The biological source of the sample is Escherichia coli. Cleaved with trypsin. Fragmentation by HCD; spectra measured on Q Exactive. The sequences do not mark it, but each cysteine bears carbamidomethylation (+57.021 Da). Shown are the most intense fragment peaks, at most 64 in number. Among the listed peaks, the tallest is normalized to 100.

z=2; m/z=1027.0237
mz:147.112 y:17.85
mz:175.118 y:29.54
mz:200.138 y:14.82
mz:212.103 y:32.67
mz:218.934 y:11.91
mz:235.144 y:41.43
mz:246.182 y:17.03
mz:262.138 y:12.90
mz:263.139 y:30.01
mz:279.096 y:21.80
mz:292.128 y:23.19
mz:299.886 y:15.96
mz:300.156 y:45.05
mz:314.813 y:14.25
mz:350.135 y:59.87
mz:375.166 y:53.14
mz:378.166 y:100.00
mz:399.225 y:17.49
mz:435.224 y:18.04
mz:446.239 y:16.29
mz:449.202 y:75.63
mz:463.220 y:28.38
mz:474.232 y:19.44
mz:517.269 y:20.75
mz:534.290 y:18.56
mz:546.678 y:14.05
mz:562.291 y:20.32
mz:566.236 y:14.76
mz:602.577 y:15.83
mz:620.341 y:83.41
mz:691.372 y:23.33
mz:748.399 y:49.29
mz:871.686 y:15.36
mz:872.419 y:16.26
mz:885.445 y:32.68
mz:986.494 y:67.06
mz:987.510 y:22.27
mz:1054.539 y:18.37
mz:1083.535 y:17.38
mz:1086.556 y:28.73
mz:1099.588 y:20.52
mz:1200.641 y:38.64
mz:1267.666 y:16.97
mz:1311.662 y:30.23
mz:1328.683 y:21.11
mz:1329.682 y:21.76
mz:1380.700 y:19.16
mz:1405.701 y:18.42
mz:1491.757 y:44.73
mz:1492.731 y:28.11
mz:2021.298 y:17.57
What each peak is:
y1	147.112
int. PN	212.103
a2	235.144
y2	246.182
b2	263.139
int. YD	279.096
int. YQ	292.128
int. DAL	300.156
int. YDA	350.135
int. PNY	375.166
b3	378.166
b4	449.202
int. YDAL	463.220
int. PNYV	474.232
a5	534.290
b5	562.291
y5	620.341
y6	691.372
y7	748.399
y8	885.445
y9	986.494
y10	1099.588
y11	1200.641
y12-NH3	1311.662
y12	1328.683
y12 M+1	1329.682
y13	1491.757
Top hit: VYDALYQTITHGAPNYVK
Posterior probability: 0.99
Other contenders: n/a
PTMs: none; Monoisotopic mass: 2052.0316 Da; Precursor mass error: +0.6 ppm; Species: Escherichia coli; Residues whose order the peaks leave open: V1-Y2, P14-Y16